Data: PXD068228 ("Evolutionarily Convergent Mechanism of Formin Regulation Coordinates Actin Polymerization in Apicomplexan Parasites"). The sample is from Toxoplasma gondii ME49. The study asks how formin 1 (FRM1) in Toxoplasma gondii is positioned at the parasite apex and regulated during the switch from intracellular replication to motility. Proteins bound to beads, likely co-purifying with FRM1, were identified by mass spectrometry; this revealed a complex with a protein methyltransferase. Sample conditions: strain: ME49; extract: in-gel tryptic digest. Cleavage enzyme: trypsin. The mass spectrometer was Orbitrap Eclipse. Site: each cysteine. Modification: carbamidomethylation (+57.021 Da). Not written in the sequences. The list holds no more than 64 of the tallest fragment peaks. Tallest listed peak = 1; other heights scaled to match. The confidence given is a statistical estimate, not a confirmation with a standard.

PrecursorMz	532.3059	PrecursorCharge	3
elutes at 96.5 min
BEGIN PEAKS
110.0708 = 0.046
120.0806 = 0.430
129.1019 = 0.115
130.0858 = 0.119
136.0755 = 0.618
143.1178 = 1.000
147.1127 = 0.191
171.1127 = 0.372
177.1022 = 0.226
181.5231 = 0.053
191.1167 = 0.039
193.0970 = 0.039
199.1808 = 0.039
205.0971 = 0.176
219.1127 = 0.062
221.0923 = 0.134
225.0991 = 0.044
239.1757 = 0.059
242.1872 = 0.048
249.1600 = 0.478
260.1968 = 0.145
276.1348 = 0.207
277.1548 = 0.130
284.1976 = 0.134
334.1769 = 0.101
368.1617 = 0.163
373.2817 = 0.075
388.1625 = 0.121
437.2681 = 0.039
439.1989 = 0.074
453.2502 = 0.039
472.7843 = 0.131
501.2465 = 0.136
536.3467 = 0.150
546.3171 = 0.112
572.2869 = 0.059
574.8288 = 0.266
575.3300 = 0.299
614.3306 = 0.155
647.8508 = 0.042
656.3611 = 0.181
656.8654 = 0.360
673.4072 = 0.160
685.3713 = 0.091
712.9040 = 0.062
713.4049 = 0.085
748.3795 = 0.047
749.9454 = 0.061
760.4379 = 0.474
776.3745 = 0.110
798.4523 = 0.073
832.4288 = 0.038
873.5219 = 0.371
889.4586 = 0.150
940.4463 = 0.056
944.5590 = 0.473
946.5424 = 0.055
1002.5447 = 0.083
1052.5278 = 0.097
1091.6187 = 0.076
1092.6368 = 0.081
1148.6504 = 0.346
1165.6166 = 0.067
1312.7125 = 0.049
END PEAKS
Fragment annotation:
- 143.1178: a2
- 136.0755: imm. Y
- 249.1600: int(LY-CO)
- 760.4379: y6
- 944.5590: y8
- 120.0806: imm. F
- 171.1127: b2
- 873.5219: y7
- 1148.6504: y10
- 575.3300: y10++ M+1
- 574.8288: y10++
- 177.1022: int(GF-CO)
- 276.1348: int(GFA)
- 147.1127: y1
- 656.3611: y11++
- 205.0971: int(GF)
- 368.1617: int(YGF)
- 673.4072: y5
- 536.3467: y4
- 260.1968: y2
- 501.2465: int(LSHY)
- 284.1976: b3
- 221.0923: int(YG)
- 472.7843: y8++
- 277.1548: int(LY)
- 388.1625: int(SHY)
- 130.0858: y1-NH3
- 129.1019: y1-H2O
- 546.3171: y9++
- 334.1769: int(LYG)
- 713.4049: y12++ M+1
- 1091.6187: y9
- 373.2817: y3
- 439.1989: int(YGFA)
- 219.1127: int(FA)
- 712.9040: y12++
- 242.1872: y2-H2O
- 110.0708: imm. H
- 225.0991: int(SH)
- 647.8508: y11-NH3++
- 191.1167: int(FA-CO)
- 437.2681: y7++
- 193.0970: int(YG-CO)
Interpretation: GLLYGFALSHYLLK (0.99)
Mods: none | Precursor mass error: +2.5 ppm | Matched intensity: 83% | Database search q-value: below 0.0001 | Protein's organism: Toxoplasma gondii | Precursor neutral mass: 1593.896 Da | Stretches of unproven order: G1-L2